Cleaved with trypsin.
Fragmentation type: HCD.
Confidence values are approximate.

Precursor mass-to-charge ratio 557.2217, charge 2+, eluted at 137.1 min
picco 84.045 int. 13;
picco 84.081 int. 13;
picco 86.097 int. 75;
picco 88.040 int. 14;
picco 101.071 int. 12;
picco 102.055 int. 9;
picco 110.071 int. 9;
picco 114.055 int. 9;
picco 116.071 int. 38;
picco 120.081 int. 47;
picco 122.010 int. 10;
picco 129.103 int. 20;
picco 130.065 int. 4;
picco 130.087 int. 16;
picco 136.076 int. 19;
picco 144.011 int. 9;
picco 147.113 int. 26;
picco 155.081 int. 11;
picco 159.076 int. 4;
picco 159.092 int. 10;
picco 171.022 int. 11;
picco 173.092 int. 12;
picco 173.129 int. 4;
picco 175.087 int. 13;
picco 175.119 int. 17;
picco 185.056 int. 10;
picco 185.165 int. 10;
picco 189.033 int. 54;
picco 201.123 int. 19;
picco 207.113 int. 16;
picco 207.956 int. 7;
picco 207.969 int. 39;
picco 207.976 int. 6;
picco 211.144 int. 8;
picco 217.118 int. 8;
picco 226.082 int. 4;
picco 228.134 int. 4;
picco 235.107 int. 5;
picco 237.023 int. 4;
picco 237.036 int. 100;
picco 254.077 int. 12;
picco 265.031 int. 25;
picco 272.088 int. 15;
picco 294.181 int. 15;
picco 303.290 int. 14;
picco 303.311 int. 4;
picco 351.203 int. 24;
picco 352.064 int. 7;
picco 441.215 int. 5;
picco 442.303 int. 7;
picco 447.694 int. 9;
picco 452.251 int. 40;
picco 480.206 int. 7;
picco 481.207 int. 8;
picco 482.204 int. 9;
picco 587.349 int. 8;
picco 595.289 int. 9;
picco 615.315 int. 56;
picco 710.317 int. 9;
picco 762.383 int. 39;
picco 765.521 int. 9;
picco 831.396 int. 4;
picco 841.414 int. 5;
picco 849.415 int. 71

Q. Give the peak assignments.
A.
147.11 → y1 +K
294.18 → y2 +F
351.20 → y3 +G
452.25 → y4 +T
615.32 → y5 +Y
762.38 → y6 +F
849.42 → y7 +S
265.03 → b2 +DC[+45.9877]
352.06 → b3 +S
129.10 → y1-H2O
130.09 → y1-NH3
88.04 → a1
237.04 → a2
159.08 → int(TG)
207.11 → int(SF-CO)
235.11 → int(SF)
84.08 → immonium K-NH3
120.08 → immonium F
136.08 → immonium Y

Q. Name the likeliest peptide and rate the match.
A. DC[+45.9877]SFYTGFK
Match confidence: 99%
Lower-ranked matches: nothing close

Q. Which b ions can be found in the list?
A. b2 and b3.

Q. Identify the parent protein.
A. Zinc finger protein 462 (Znf462, B1AWL2), residues 2213 to 2221; the same sequence is also encoded elsewhere (other genes: 1).